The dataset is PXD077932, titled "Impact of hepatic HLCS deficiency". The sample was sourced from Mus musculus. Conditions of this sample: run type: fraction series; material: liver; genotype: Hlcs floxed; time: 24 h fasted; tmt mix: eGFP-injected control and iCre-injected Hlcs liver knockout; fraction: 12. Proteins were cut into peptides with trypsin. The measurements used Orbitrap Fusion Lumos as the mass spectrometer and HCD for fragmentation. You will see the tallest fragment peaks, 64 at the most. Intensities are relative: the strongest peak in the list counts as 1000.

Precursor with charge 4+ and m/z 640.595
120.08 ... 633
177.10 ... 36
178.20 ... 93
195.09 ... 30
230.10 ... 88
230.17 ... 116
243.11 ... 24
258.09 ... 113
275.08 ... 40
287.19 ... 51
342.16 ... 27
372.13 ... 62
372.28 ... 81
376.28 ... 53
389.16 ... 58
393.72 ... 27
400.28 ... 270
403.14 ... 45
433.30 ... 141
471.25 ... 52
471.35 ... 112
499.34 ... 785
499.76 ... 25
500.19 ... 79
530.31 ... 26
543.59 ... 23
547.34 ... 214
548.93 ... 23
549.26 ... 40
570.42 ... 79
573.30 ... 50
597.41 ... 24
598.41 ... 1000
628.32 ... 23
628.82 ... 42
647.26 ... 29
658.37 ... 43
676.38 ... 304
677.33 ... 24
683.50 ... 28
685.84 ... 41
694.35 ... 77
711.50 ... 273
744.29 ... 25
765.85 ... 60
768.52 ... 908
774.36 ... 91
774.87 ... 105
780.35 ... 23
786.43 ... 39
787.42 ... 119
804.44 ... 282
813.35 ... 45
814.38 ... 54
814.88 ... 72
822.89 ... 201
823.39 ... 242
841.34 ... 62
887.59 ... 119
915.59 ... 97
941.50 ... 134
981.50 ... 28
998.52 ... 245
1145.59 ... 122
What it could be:
* [TMT6plex]-GLVVLGFPC[Carbamidomethyl]NQFGHQENGK[TMT6plex] (confidence 99%)
Mods: a TMT 6/10/11-plex tag on the N-terminus, carbamidomethylation on C9 and a TMT 6/10/11-plex tag on K19
Formula: C109[13C]8H181N29[15N]2O31S
Theoretical neutral mass: 2558.3470 Da
Intensity explained: 95%
Bond coverage: 17 of 18
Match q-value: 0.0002
Protein: Glutathione peroxidase 1 (Gpx1, P11352)
Protein positions: 68-86
Neutral mass: 2558.351 Da
Order taken from the database: N10-Q11
Ions assigned:
598.41 b4
768.52 b6
499.34 b3
120.08 F immonium
676.38 y4
804.44 y5
711.50 b5
400.28 b2
998.52 y7
823.39 y12(2+)+i
547.34 y3
822.89 y12(2+)
433.30 y2
941.50 y6
1145.59 y8
787.42 y5-NH3
887.59 a7
230.17 intact tag
258.09 internal-PC[Carbamidomethyl]
471.35 a3
774.87 y11(2+)+i
915.59 b7
774.36 y11(2+)
230.10 internal-PC[Carbamidomethyl]-CO
372.28 a2
570.42 a4
500.19 internal-PC[Carbamidomethyl]NQ
694.35 y10(2+)
814.88 y12-NH3(2+)+i
372.13 internal-PC[Carbamidomethyl]N
765.85 y11-NH3(2+)
814.38 y12-NH3(2+)
376.28 y1
471.25 y6(2+)
287.19 b1
573.30 y8(2+)
403.14 internal-C[Carbamidomethyl]NQ
658.37 y4-H2O
628.82 y9-NH3(2+)
685.84 y10-NH3(2+)
549.26 y12(3+)+i
275.08 internal-C[Carbamidomethyl]N
786.43 y5-H2O
195.09 internal-GH
647.26 internal-PC[Carbamidomethyl]NQF
683.50 a5
342.16 internal-FGH
393.72 y5-H2O(2+)
530.31 y3-NH3
499.76 y7(2+)
243.11 internal-NQ
628.32 y9-H2O(2+)
548.93 y12(3+)